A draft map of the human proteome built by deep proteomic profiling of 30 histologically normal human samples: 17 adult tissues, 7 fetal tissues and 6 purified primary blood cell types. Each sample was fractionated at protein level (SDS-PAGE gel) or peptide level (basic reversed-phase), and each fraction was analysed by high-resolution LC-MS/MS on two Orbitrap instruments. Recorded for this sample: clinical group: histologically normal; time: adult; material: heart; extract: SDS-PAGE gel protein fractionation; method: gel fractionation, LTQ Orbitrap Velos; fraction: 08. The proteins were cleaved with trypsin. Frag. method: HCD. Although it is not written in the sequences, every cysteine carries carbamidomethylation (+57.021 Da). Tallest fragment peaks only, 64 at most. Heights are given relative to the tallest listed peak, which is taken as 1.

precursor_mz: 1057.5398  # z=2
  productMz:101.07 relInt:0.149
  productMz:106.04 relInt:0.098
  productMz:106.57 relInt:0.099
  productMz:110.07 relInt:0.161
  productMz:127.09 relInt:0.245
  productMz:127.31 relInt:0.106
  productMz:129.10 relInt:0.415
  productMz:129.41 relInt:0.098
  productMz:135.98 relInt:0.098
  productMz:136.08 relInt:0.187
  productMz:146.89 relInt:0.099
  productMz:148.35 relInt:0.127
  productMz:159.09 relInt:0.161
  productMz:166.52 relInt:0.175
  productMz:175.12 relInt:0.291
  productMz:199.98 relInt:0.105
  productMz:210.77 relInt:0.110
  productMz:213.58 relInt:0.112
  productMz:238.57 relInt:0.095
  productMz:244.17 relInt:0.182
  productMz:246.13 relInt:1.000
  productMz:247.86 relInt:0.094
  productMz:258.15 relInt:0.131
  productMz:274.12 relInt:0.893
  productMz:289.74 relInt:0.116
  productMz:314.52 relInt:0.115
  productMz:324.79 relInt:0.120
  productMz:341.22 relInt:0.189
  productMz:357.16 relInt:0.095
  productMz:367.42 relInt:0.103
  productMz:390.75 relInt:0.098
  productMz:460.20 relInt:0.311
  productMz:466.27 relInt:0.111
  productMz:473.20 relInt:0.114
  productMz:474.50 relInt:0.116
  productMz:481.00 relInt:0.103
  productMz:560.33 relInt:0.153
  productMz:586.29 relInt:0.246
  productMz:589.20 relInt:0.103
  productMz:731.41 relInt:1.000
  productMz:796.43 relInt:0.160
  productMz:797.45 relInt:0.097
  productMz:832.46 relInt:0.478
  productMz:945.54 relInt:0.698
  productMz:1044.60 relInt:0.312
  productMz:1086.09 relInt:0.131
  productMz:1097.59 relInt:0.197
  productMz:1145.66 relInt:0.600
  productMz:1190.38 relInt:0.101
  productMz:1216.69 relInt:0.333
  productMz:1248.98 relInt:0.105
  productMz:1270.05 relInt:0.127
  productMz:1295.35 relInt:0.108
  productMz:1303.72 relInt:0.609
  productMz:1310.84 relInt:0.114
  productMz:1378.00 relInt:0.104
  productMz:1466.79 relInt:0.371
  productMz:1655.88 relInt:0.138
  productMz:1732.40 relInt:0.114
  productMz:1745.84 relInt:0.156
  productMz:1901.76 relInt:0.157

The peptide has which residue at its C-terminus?
R = arginine.

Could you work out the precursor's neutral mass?
Taking the proton mass 1.00728 off the m/z and then multiplying by 2 gives 2113.065 Da.

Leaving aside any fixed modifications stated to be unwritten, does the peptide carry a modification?
Reportable modification: yes; carbamylation on the N-terminus.

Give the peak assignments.
imm. Y = 136.08, imm. W = 159.09, y1 = 175.12, a2 = 246.13, b2 = 274.12, b3 = 460.20, y7 = 731.41, y8 = 832.46, y9 = 945.54, y10 = 1044.60, y11 = 1145.66, y12 = 1216.69, y13 = 1303.72, y14 = 1466.79

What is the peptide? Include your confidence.
* (carb)-MVWSTYSATVLTPGTTVTR - 0.99

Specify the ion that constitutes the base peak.
The annotation at m/z 731.41 is y7, which stands for the last 7 residues (PGTTVTR), charge 1+.